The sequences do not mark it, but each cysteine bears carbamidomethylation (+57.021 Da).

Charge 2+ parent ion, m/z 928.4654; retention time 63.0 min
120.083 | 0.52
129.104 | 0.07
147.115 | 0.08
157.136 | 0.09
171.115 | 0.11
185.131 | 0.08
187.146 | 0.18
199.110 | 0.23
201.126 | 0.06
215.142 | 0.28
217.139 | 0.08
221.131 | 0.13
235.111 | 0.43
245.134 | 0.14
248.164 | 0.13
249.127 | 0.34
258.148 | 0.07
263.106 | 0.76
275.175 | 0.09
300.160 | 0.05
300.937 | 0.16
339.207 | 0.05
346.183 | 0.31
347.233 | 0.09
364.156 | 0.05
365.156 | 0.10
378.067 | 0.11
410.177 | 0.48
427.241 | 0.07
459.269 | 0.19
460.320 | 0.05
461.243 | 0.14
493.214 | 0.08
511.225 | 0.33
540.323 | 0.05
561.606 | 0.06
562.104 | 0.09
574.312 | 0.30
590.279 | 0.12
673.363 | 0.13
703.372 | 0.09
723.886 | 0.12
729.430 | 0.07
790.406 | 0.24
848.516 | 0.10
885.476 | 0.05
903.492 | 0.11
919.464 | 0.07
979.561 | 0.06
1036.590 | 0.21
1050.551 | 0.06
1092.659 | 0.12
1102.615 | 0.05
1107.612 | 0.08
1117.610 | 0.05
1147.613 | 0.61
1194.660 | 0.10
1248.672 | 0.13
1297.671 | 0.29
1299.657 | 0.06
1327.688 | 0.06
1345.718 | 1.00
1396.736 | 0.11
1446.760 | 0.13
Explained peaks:
ion	m/z
y1 +K	147.115
y2 +Q	275.175
y4 +GE	461.243
y6 +LE	703.372
y7 +S	790.406
y8 +L	903.492
y9 +F	1050.551
y10 +P	1147.613
y10++	574.312
y11 +T	1248.672
y12 +P	1345.718
y12++	673.363
y13 +T	1446.760
y13++	723.886
b2 +DF	263.106
b3 +F	410.177
b4 +T	511.225
y1-H2O	129.104
y2-NH3	258.148
y8-H2O	885.476
b4-H2O	493.214
a2	235.111
prec-H2O++	919.464
internal-TP-CO	171.115
internal-TP	199.110
internal-LS	201.126
internal-FT-CO	221.131
internal-FT	249.127
internal-TPT	300.160
internal-FTP	346.183
internal-TPFL	459.269
immonium F	120.083
Call: DFFTPTPFLSLEGEQK [0.90]
Theoretical neutral mass: 1854.9040 Da; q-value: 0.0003; Source protein: Rqc2 homolog RqcH (rqcH, A0A2R8A0A1); Neutral mass: 1854.916 Da

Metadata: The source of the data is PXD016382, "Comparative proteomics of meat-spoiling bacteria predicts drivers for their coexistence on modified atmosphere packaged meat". Conditions of this sample: material: bacterial cells; medium: meat simulation medium; time: exponential growth phase. Proteins were proteolysed with trypsin. The peptide ions were fragmented by HCD; the mass spectrometer was Q Exactive HF-X.